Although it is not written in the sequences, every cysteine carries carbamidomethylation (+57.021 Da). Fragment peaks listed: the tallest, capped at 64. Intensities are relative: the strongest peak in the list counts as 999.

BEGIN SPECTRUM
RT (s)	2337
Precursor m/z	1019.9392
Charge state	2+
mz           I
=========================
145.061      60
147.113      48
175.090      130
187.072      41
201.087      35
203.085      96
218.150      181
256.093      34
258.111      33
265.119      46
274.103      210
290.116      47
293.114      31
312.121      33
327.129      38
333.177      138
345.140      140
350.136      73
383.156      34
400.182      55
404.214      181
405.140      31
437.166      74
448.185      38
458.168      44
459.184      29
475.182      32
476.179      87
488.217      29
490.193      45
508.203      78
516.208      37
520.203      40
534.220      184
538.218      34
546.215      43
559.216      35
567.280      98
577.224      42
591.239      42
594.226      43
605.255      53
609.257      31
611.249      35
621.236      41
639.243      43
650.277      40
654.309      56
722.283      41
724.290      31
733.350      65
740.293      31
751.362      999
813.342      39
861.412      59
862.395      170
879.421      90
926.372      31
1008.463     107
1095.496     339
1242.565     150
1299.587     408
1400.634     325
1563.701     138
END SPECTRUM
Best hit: AMSGEYTGFSEQPSYADAK
ID confidence: 99%
Elemental formula: C88H127N21O33S; Theoretical neutral mass: 2037.8626 Da; Mass error: +0.6 ppm; Backbone bonds with an ion: 16 of 18; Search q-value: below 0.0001; Taxon: Frankia alni; Residues the ladder does not order: A1-M2, G4-E5
Interpreted peaks: {"int. SG": 145.061, "y1": 147.113, "a2": 175.090, "int. GE": 187.072, "b2": 203.085, "y2": 218.150, "int. SGE-18": 256.093, "int. EQ": 258.111, "int. YT": 265.119, "int. SGE": 274.103, "b3": 290.116, "int. EY": 293.114, "int. SEQ-18": 327.129, "y3": 333.177, "int. SEQ": 345.140, "int. GEY": 350.136, "y4": 404.214, "int. SGEY": 437.166, "a5": 448.185, "b5-18": 458.168, "b5": 476.179, "int. PSYAD": 534.220, "y5": 567.280, "int. PSYADA": 605.255, "a6": 611.249, "b6-18": 621.236, "b6": 639.243, "y6": 654.309, "b7-18": 722.283, "y7-18": 733.350, "b7": 740.293, "y7": 751.362, "y8-18": 861.412, "y8-17": 862.395, "y8": 879.421, "b9-18": 926.372, "y9": 1008.463, "y10": 1095.496, "y11": 1242.565, "y12": 1299.587, "y13": 1400.634, "y14": 1563.701}

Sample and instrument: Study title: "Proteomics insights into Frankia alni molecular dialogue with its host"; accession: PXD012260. The sample comes from Frankia alni ACN14a. Experimental condition: strain: ACN14a. Cleavage enzyme: trypsin. MS used: Q Exactive.